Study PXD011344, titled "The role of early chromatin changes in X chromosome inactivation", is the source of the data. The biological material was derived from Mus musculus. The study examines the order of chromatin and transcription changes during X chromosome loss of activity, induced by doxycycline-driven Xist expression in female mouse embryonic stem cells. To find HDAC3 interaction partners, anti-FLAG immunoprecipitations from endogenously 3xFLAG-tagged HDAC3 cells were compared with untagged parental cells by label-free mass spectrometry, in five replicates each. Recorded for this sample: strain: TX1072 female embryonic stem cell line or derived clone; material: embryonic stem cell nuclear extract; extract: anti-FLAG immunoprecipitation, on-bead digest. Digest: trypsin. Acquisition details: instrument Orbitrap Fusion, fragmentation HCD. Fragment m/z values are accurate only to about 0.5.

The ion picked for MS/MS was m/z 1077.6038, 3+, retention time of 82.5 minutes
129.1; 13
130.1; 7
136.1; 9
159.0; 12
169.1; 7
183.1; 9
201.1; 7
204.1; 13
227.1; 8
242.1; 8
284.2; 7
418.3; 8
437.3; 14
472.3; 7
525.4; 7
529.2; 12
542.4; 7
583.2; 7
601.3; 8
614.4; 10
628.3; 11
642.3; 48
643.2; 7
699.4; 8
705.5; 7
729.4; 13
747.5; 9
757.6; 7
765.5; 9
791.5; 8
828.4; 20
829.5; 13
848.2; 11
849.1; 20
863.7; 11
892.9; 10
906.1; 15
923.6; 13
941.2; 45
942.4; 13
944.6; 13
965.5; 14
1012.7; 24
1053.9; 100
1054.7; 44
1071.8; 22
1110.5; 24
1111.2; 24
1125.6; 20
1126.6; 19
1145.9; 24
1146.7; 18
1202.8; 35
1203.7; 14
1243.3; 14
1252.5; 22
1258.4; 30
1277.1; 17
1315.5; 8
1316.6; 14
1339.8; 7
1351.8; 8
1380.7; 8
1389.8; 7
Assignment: LSAEAEKVLALPEPSPAAPTLRSELELTLGK [0.99]
Modifications: none; Elemental formula: C144H244N36O47; Error: +2.7 ppm; Protein match: Plectin (Plec, Q9QXS1); Protein positions: 1188-1218; Residues the ladder does not order: L1-S2, A3-A5, P12-E13, P14-L27, G30-K31
What each peak is:
204.1: y2
159.0: y3²⁺
418.3: y4
1053.9: y20²⁺
1110.5: y21²⁺
1145.9: y22²⁺
1380.7: y26²⁺
201.1: b2
472.3: b5
601.3: b6
729.4: b7
828.4: b8
1012.7: b10
1125.6: b11
1351.8: b13
129.1: y1-H2O
642.3: y6-H2O
183.1: b2-H2O
583.2: b6-H2O
923.6: b9-H2O
1277.1: b25-H2O²⁺
1071.8: precursor-H2O³⁺
829.5: b8 isotope